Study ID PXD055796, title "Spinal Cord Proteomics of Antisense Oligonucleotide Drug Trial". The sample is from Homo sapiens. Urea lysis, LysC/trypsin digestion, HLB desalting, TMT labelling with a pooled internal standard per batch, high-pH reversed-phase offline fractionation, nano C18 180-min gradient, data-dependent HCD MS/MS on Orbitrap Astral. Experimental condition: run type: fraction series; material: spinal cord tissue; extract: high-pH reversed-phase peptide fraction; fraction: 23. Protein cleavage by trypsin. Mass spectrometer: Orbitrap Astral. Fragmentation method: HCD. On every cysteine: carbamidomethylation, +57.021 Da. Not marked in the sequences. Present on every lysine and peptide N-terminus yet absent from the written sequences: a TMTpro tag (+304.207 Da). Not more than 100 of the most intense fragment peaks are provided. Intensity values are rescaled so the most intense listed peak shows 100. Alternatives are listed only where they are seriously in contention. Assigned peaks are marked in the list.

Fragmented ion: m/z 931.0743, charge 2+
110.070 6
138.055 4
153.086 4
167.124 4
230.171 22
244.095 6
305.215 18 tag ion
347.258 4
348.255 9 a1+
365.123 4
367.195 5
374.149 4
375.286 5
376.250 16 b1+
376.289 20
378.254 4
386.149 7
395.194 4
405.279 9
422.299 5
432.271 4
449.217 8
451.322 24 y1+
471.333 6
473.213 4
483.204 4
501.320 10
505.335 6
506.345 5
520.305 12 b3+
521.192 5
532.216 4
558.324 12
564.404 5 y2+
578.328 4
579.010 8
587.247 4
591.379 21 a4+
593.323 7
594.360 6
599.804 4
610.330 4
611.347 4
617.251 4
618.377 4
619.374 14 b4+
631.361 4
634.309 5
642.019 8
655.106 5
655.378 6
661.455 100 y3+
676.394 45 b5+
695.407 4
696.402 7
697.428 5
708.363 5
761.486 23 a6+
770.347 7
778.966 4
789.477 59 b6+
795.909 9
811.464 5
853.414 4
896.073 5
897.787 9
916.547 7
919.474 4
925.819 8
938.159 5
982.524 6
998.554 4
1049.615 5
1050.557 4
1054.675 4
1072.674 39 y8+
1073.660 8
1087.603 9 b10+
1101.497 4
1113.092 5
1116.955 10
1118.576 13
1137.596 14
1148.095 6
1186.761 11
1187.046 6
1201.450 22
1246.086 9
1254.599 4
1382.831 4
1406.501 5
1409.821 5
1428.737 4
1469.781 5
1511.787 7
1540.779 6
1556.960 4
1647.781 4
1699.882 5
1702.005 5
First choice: ASGVGLPGGSLPIK (prob. 99%)
Elemental formula: C72[13C]14H147N17[15N]4O23
Theoretical neutral mass: 1860.1330 Da
Mass error: +0.6 ppm
Matched intensity: 42%
Cleavages seen: 9 of 13
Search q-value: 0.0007
Source protein: LIM domain-binding protein 3 (LDB3, O75112)
Residues: 222-235
Stretches of unproven order: S2-G3, P7-S10